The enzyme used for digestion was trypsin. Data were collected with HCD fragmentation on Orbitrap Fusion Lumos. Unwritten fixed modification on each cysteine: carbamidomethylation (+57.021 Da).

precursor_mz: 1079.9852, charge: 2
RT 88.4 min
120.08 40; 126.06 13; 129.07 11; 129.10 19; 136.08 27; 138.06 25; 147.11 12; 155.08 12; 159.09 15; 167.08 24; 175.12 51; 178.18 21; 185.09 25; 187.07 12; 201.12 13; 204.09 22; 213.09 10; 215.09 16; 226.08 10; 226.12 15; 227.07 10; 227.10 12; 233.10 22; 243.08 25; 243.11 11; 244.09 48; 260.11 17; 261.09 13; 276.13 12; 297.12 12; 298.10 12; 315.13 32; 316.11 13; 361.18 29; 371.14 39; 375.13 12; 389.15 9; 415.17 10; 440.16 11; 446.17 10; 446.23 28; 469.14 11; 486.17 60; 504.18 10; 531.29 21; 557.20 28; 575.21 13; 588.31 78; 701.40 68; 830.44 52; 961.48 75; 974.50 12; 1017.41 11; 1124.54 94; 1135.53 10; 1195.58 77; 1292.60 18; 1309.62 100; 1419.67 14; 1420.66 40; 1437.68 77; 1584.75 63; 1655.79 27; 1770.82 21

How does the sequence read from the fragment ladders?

Charge 2+ and m/z 1079.9852 put the neutral mass of the precursor at 2157.956 Da.

y series, read from the C-terminus, beginning at water plus a proton (19.018):
y1 175.12: +156.10 = R
y? 361.18: +186.06 = maybe W, or A + D, or E + G; order not shown
y? 531.29: +170.11 = maybe A + V, or G + L/I; order not shown
y? 588.31: +57.02 = G
y? 701.40: +113.09 = L/I
y? 830.44: +129.04 = E
y? 961.48: +131.04 = M
y? 1124.54: +163.06 = Y
y? 1195.58: +71.04 = A
y? 1309.62: +114.04 = N
y? 1437.68: +128.06 = Q
y? 1584.75: +147.07 = F
y? 1655.79: +71.04 = A
y? 1770.82: +115.03 = D
Mass difference, last y ion to MH+: 388.14 = a gap, left open

Here is the b series, read from the N-terminus and starting from a proton (1.007):
b2 261.09: +260.08 = maybe E + M; order not shown
b3 389.15: +128.06 = Q
b4 504.18: +115.03 = D
b5 575.21: +71.03 = A

Together the steps give (260.08 Da)QDAFQNAYMELG(170.11 Da)(186.06 Da)R, with each open stretch written as its mass. L is written for L/I.

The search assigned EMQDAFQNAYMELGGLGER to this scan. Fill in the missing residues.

Gap 260.08 -> EM (260.083)
Gap 170.11 -> GL (170.106)
Gap 186.06 -> GE (186.064)
The whole peptide comes to 2157.946 Da, against 2157.956 measured.

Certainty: 99%
Peak annotations: 120.08 is imm. F; 136.08 is imm. Y; 175.12 is y1; 187.07 is internal DA; 233.10 is a2; 243.08 is b2-H2O; 243.11 is internal QN; 244.09 is internal QD; 260.11 is internal MQ; 261.09 is b2; 276.13 is internal FQ; 315.13 is internal QDA; 361.18 is y3; 371.14 is b3-H2O; 375.13 is internal MQD; 389.15 is b3; 446.17 is internal MQDA; 486.17 is b4-H2O; 504.18 is b4; 531.29 is y5; 557.20 is b5-H2O; 575.21 is b5; 588.31 is y6; 701.40 is y7; 830.44 is y8; 961.48 is y9; 1017.41 is b9-H2O; 1124.54 is y10; 1195.58 is y11; 1292.60 is y12-NH3; 1309.62 is y12; 1419.67 is y13-H2O; 1420.66 is y13-NH3; 1437.68 is y13; 1584.75 is y14; 1655.79 is y15; 1770.82 is y16